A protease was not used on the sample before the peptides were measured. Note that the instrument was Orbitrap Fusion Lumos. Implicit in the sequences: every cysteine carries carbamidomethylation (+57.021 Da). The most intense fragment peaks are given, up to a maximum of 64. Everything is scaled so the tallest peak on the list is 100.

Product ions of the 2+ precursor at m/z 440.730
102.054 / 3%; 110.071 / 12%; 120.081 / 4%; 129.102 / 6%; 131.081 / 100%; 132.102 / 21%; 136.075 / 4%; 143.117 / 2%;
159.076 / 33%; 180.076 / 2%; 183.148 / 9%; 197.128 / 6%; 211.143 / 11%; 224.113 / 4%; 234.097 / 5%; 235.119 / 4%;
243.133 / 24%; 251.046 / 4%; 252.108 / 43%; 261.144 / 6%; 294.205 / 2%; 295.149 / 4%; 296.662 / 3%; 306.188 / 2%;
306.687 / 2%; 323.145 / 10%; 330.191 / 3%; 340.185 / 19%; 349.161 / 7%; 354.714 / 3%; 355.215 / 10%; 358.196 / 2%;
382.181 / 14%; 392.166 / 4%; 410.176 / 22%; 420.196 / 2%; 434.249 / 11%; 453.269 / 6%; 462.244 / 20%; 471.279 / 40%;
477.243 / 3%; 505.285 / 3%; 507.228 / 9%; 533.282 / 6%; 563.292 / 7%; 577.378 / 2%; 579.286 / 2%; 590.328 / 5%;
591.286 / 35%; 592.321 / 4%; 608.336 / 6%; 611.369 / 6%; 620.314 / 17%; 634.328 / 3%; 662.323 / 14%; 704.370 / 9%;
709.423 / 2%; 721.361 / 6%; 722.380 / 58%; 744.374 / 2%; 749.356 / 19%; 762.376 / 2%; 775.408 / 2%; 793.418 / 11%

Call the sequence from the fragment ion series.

Precursor m/z = 440.730, charge = 2+, neutral mass = 879.445 Da.

y ladder from the C-terminus, baseline water + proton = 19.018:
y1 132.102: +113.084 = L/I
y2 261.144: +129.042 = E
y4 471.279: +210.135 = a gap, perhaps L/I + P
y5 608.336: +137.057 = H
y ion 722.380: +114.044 = perhaps N, or G + G
y ion 793.418: +71.038 = A
Last y ion to MH+: 87.03 = S

From the N-terminus, the b series, with one proton (1.007) as its origin:
b2 159.076: +158.069 = a gap, perhaps A + S, or G + T
b ion 410.176: +251.100 = a gap, perhaps H + N
b ion 507.228: +97.052 = P
b ion 620.314: +113.086 = L/I
b ion 749.356: +129.042 = E
(MH+ - H2O) less the final b ion: 113.09 = L/I

What the steps support is SA[114.044]HPLEL; they leave the rest open. Each L may be isoleucine.

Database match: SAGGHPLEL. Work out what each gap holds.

GG accounts for the 114.044 gap (calc. 114.043).
Whole peptide: calculated 879.445 Da, measured 879.445.

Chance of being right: 99%
Annotation:
- immonium E, 102.054
- immonium H, 110.071
- a2, 131.081
- y1, 132.102
- b2, 159.076
- int PL-CO, 183.148
- int PL, 211.143
- int HP, 235.119
- y2-H2O, 243.133
- int GGH, 252.108
- y2, 261.144
- int AGGH, 323.145
- int PLE, 340.185
- int GGHP, 349.161
- a5, 382.181
- b5-H2O, 392.166
- b5, 410.176
- y4-H2O, 453.269
- y4, 471.279
- int HPLE, 477.243
- b6, 507.228
- y5-H2O, 590.328
- a7, 592.321
- y5, 608.336
- b7, 620.314
- y7-H2O, 704.370
- a8, 721.361
- y7, 722.380
- b8, 749.356
- y8-H2O, 775.408
- y8, 793.418